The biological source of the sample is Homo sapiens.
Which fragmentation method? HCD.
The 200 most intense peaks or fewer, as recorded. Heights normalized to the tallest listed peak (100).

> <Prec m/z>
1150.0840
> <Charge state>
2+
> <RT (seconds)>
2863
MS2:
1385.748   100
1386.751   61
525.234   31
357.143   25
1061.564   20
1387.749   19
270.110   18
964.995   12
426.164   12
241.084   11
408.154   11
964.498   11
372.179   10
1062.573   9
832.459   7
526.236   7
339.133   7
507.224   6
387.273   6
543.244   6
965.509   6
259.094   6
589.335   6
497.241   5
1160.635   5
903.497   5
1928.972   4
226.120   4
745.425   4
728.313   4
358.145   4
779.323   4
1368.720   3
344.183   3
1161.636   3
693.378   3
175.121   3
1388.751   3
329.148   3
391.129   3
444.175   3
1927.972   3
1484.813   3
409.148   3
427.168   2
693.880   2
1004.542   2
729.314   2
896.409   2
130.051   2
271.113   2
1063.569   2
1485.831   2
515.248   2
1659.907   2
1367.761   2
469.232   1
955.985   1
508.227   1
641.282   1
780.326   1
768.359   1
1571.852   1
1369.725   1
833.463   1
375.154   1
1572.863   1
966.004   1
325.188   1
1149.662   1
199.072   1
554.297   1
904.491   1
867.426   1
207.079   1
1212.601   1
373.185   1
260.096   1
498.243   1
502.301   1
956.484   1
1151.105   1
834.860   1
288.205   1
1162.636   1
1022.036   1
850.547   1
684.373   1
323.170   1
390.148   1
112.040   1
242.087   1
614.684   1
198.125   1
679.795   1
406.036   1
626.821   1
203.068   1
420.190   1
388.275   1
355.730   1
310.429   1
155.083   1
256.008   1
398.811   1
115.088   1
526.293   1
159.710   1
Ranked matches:
* (+42.01)-SELPGDSSVPQVGTASGVSDVLR: 99%
Modified residues: acetylation on the N-terminus | Elemental formula: C96H159N27O38 | Matched intensity: 76% | Cleavages seen: 19 of 22 | Protein match: EP300-interacting inhibitor of differentiation 2B (EID2B, Q96D98) | Position in protein: 11-33 | Species: Homo sapiens | Neutral mass: 2298.153 Da
Assignments: [(175.121, "y1"), (288.205, "y2"), (387.273, "y3"), (502.301, "y4"), (589.335, "y5"), (745.425, "y7"), (832.459, "y8"), (903.497, "y9"), (1004.542, "y10"), (1061.564, "y11"), (1160.635, "y12"), (1385.748, "y14"), (693.378, "y14++"), (1484.813, "y15"), (1571.852, "y16"), (1927.972, "y20"), (964.498, "y20++"), (130.051, "b1"), (259.094, "b2"), (372.179, "b3"), (469.232, "b4"), (641.282, "b6"), (728.313, "b7"), (1368.720, "y14-NH3"), (684.373, "y14-H2O++"), (955.985, "y20-NH3++"), (241.084, "b2-H2O"), (896.409, "b9-H2O"), (344.183, "a3"), (155.083, "int(PG)"), (198.125, "int(PQ-CO)"), (203.068, "int(DS)"), (226.120, "int(PQ)"), (270.110, "int(PGD)"), (325.188, "int(VPQ)"), (357.143, "int(PGDS)"), (444.175, "int(PGDSS)"), (543.244, "int(PGDSSV)"), (554.297, "int(PQVGTA)"), (242.087, "b2-H2O M+1"), (260.096, "b2 M+1"), (271.113, "int(PGD) M+1"), (358.145, "int(PGDS) M+1"), (373.185, "b3 M+1"), (388.275, "y3 M+1"), (693.880, "y14++ M+1"), (729.314, "b7 M+1"), (833.463, "y8 M+1"), (956.484, "y20-NH3++ M+1"), (964.995, "y20++ M+1"), (1062.573, "y11 M+1"), (1063.569, "y11 M+2"), (1161.636, "y12 M+1"), (1162.636, "y12 M+2"), (1369.725, "y14-NH3 M+1"), (1386.751, "y14 M+1"), (1387.749, "y14 M+2"), (1388.751, "y14 M+3"), (1572.863, "y16 M+1"), (1928.972, "y20 M+1")]